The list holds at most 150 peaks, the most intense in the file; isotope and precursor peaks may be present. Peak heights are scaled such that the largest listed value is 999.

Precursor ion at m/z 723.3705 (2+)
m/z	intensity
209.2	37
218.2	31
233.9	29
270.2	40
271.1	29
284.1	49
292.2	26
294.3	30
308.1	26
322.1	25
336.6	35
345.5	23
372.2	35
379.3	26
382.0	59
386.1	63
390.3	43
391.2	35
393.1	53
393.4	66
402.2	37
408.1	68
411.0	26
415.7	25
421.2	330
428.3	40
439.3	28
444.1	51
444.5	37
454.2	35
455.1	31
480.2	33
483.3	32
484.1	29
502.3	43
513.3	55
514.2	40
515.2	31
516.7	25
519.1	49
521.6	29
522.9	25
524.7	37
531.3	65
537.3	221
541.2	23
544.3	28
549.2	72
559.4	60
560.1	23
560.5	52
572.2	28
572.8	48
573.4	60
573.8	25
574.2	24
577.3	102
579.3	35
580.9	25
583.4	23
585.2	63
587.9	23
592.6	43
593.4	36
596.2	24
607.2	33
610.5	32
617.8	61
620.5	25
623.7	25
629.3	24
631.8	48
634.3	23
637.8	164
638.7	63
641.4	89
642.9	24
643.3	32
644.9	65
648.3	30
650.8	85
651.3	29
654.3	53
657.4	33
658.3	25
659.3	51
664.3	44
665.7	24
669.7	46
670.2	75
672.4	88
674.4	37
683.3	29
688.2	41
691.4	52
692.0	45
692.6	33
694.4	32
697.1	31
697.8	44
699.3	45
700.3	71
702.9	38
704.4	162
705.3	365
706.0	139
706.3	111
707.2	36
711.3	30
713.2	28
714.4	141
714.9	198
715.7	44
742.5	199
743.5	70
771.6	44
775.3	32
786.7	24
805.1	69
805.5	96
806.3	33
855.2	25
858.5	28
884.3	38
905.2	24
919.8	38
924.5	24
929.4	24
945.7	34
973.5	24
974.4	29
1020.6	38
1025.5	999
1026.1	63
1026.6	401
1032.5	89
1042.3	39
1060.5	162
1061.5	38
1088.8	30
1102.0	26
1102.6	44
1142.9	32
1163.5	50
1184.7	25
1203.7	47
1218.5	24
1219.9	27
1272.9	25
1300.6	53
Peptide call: (ac)-VAAHPADTPASPAAK
Match confidence: almost certain
Other possibilities: none found
Modified residues: acetylation on the N-terminus
Calculated monoisotopic mass: 1444.7310 Da
Explained intensity: 28%
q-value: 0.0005
Source protein: Amine oxidase (AB1Y20_010887, A0AB34ISK6)
Location: 2-16
Protein's organism: Prymnesium parvum
Observed mass: 1444.726 Da
Assigned peaks: 218.2 (y2); 421.2 (b4); 544.3 (y6); 641.4 (y7); 650.8 (b14^2); 704.4 (b7); 714.4 (parent-H2O^2); 742.5 (y8); 743.5 (y8 isotope); 805.5 (b8); 806.3 (b8 isotope); 973.5 (b10); 1025.5 (y11); 1032.5 (a11); 1060.5 (b11); 1061.5 (b11 isotope)

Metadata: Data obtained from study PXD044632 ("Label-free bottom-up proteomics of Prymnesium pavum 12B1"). The origin of the sample is Prymnesium parvum. Conditions of this sample: strain: 12B1; material: lyophilized cell pellet; extract: tryptic peptides (urea/SDS lysate). The proteins were cleaved with trypsin. Instrument = Orbitrap Fusion; fragmentation = CID. Low-resolution MS/MS; allow 0.5 m/z on fragment masses.